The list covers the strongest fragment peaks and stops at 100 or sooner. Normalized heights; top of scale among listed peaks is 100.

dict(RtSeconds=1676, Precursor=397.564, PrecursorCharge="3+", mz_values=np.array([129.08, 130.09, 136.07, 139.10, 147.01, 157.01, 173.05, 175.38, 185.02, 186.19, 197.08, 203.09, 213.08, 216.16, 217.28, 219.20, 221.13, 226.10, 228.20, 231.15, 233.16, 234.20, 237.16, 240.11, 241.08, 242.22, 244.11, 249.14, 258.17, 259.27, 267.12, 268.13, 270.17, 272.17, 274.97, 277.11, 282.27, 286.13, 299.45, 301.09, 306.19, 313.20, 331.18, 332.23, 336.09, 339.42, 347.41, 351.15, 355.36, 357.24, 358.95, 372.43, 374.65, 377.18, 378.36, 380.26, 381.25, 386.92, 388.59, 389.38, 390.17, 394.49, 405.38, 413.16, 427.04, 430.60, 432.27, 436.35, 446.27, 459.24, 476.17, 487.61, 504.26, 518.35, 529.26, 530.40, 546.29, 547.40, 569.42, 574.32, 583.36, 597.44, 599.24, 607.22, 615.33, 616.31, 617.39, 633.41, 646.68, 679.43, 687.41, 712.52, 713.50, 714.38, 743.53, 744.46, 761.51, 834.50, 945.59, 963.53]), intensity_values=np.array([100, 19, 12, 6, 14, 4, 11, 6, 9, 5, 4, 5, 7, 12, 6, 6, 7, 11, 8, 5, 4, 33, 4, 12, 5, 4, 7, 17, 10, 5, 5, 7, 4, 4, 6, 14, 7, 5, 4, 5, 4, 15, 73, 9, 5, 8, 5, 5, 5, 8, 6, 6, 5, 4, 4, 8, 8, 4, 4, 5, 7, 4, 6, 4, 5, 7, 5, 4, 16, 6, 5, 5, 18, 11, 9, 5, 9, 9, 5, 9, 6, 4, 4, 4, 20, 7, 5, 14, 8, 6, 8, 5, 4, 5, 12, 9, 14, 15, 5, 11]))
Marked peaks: {"129.08": "y1-H2O+", "147.01": "y1+", "216.16": "y2-H2O+", "228.20": "b2+", "234.20": "y2+", "313.20": "y3-H2O+", "331.18": "y3+", "357.24": "b3+", "446.27": "y4+", "504.26": "b4+", "546.29": "y9++", "574.32": "y5+", "687.41": "y6+", "834.50": "y7+", "963.53": "y8+"}
Top candidate: VKEFLKDPSK (prob. 99%)
Mods: none | Elemental formula: C55H91N13O16 | Explained intensity: 38% | Bonds covered: 9 of 9 | Residues whose order the peaks leave open: none

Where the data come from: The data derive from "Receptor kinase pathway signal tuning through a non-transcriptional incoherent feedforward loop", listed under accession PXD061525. The material is from Arabidopsis thaliana. Sample conditions: treatment: CLE45 peptide; material: roots; dose: 20 nM; time: 3 h treatment; extract: anti-GFP immunoprecipitate, gel lane 15-250 kDa. enzyme=trypsin. For these measurements the instrument was Orbitrap Fusion. Fragment masses are of low resolution, good to about 0.5 m/z.